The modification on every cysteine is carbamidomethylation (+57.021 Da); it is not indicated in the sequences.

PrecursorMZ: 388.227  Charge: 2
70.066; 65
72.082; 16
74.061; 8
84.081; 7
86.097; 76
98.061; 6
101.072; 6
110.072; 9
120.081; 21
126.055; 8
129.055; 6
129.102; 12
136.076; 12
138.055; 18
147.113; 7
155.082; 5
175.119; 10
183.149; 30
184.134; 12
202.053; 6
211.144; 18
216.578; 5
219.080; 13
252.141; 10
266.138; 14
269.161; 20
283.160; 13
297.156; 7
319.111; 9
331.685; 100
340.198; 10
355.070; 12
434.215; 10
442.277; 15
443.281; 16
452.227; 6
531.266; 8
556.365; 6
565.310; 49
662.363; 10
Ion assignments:
* 70.066 = imm. P
* 86.097 = imm. L/I
* 101.072 = imm. Q
* 110.072 = imm. H
* 183.149 = a2
* 211.144 = b2
* 269.161 = y2
* 283.160 = y5^2+
* 297.156 = internal-PQA
* 331.685 = y6^2+
* 340.198 = y3
* 434.215 = internal-PQAH
* 531.266 = internal-PPQAH
* 565.310 = y5
* 662.363 = y6
Rank 1: IPPQAHL (strong, 85%)
Molecular formula: C36H58N10O9
Theoretical neutral mass: 774.4388 Da
Intensity explained: 62%
Bonds covered: 4 of 6
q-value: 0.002
From protein: protochlorophyllide reductase (POR, D8LBZ8)
Location: 236-242
Neutral mass: 774.439 Da
Order not shown by the fragments: P3-Q4, H6-L7

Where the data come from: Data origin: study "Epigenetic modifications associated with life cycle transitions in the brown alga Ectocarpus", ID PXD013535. The sample derives from Ectocarpus siliculosus. The protease used was trypsin. Which instrument and fragmentation? Q Exactive HF-X and HCD.